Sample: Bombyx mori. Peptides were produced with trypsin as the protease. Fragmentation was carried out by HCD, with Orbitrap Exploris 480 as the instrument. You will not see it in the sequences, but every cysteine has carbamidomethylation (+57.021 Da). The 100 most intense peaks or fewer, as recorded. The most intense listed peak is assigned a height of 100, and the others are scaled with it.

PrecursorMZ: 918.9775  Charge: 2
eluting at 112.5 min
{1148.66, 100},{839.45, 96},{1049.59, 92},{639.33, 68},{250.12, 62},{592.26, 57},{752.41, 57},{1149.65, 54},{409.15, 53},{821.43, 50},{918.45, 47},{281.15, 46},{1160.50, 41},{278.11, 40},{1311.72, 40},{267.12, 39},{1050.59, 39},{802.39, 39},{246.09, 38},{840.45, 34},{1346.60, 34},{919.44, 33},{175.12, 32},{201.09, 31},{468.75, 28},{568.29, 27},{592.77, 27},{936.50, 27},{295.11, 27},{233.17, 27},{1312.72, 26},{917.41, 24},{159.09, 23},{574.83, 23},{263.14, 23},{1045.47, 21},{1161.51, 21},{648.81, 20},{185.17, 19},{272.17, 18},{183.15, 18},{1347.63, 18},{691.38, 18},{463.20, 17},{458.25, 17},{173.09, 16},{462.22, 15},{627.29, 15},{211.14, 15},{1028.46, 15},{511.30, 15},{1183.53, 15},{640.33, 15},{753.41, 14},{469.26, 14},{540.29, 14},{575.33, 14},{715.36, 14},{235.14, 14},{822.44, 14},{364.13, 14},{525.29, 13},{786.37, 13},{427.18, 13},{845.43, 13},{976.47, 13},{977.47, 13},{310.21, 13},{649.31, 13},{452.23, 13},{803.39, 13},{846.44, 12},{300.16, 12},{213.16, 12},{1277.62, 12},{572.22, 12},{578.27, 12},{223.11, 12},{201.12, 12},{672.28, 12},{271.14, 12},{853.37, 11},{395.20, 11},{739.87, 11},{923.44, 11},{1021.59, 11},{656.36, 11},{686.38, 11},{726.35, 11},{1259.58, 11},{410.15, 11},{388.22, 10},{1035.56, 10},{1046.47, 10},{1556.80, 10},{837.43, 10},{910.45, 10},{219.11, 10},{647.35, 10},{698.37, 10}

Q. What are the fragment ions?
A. 281.15 is y2+ +YV | 395.20 is y3+ +N | 213.16 is b2+ +IV | 568.29 is b5+ +SMH | 639.33 is b6+ +A | 752.41 is b7+ +L | 839.45 is b8+ +S | 936.50 is b9+ +P | 468.75 is b9++ | 1049.59 is b10+ +I | 525.29 is b10++ | 1148.66 is b11+ +V | 574.83 is b11++ | 1311.72 is b12+ +Y | 656.36 is b12++ | 1556.80 is b14+ +MN | 263.14 is y2-H2O+ | 672.28 is y5-NH3+ | 821.43 is b8-H2O+ | 647.35 is b12-H2O++ | 185.17 is a2+ | 1021.59 is a10+ | 910.45 is prec-NH3++ | 310.21 is internal-PIV | 409.15 is internal-YMN | 427.18 is internal-SMHA | 572.22 is internal-YMNY | 469.26 is b9++ M+1 | 575.33 is b11++ M+1 | 753.41 is b7+ M+1 | 822.44 is b8-H2O+ M+1 | 840.45 is b8+ M+1 | 1050.59 is b10+ M+1 | 1149.65 is b11+ M+1 | 1312.72 is b12+ M+1

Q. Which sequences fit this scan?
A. IVSMHALSPIVYMNYV
Match probability: 99%

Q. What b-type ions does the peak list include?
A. b2, b5, b6, b7, b8, b9, b10, b11, b12 and b14.